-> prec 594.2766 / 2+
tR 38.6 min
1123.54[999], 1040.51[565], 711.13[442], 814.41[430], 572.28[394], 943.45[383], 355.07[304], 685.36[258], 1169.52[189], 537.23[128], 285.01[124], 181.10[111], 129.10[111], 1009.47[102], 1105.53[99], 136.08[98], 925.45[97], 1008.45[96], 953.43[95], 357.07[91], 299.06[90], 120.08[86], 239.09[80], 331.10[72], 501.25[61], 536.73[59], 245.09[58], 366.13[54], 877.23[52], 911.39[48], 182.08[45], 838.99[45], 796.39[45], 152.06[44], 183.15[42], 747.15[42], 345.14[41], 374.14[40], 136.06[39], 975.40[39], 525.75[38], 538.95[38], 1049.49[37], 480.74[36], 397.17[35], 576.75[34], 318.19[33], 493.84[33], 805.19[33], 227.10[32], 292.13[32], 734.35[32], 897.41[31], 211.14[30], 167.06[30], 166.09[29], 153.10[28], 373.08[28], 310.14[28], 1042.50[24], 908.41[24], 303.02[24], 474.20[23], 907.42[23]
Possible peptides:
#1 M[Oxidation]PEEIARYY - 99%
Mods: oxidation on M1; Error: +4.9 ppm; Cleavages seen: 8 of 8; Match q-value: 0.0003; From protein: Oxidative stress-induced growth inhibitor 2 (OSGIN2, Q9Y236); Protein positions: 171-179; Precursor neutral mass: 1186.539 Da
Interpreted peaks: 136.08 (Imm-Y) | 181.10 (b2-CH4SO) | 182.08 (y1) | 245.09 (b2) | 310.14 (b3-CH4SO) | 345.14 (y2) | 374.14 (b3) | 501.25 (y3) | 572.28 (y4) | 685.36 (y5) | 796.39 (y6-H2O) | 814.41 (y6) | 925.45 (y7-H2O) | 943.45 (y7) | 1040.51 (y8)

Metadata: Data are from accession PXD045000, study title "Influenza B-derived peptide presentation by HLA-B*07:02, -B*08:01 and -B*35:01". The biological source of the sample is Homo sapiens. The study identifies influenza B virus peptides presented by HLA-B*07:02, -B*08:01 and -B*35:01, using C1R B-lymphoblastoid cells transfected with each allele, infected with influenza B or left uninfected, and profiling HLA class I immunopeptidomes. This deposit holds the uninfected C1R.B*07:02 and C1R.B*35:01 samples, each split into 9 peptide fraction pools. Sample conditions: strain: C1R.B*35:01; material: B-lymphoblastoid cells; genotype: transfected with HLA-B*35:01; treatment: uninfected; extract: HLA class I peptides immunopurified with W6/32 antibody; fraction: pool 8. These are peptides measured without any protease digest. What were the spectra measured on? Q Exactive.